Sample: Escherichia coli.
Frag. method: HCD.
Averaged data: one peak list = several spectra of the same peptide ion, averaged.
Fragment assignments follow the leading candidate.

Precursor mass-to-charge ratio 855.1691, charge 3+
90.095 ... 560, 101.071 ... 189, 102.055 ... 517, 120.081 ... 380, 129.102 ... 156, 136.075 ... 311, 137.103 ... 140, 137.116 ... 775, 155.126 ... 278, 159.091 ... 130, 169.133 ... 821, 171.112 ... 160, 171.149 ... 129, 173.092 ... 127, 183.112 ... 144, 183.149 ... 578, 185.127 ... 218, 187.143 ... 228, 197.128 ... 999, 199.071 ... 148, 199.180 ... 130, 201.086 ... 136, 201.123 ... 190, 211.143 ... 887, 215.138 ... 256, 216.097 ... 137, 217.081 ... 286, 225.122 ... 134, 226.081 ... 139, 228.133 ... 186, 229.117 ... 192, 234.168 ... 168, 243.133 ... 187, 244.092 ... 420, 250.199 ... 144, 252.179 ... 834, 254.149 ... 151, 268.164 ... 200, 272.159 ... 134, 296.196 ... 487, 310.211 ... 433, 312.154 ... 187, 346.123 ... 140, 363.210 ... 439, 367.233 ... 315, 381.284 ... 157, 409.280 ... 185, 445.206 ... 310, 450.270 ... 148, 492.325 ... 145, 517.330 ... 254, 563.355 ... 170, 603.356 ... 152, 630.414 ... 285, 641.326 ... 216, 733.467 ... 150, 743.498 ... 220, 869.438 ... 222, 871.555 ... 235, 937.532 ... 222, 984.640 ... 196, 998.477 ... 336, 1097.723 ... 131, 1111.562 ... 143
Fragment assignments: {"101.07": "imm(Q)", "102.06": "imm(E)", "137.12": "y(1)-H2O", "155.13": "y(1)", "183.15": "a(2)", "211.14": "b(2)", "234.17": "y(2)-H2O", "252.18": "y(2)", "254.15": "internal VAT-H2O", "272.16": "internal VAT", "296.20": "internal PVV", "310.21": "b(3)", "346.12": "internal SEE", "363.21": "y(3)-H2O", "367.23": "internal PVVA", "381.28": "a(4)", "409.28": "b(4)", "492.33": "internal ILK[+8.0142]E", "517.33": "y(4)", "563.36": "b(6)-H2O", "630.41": "y(5)", "743.50": "y(6)", "871.56": "y(7)", "937.53": "b(9)", "984.64": "y(8)", "1097.72": "y(9)"}
Best candidate: LPVVATLNELSEEALIQILK[+8.0142]EPK[+8.0142]
Assignment confidence: 99%
Modifications: a heavy SILAC label on K20 and a heavy SILAC label on K23 | Elemental formula: C104[13C]12H199N23[15N]4O36 | Calculated mass: 2562.4855 Da | Matched intensity: 48% | Cleavages seen: 12 of 22 | Protein's organism: Escherichia coli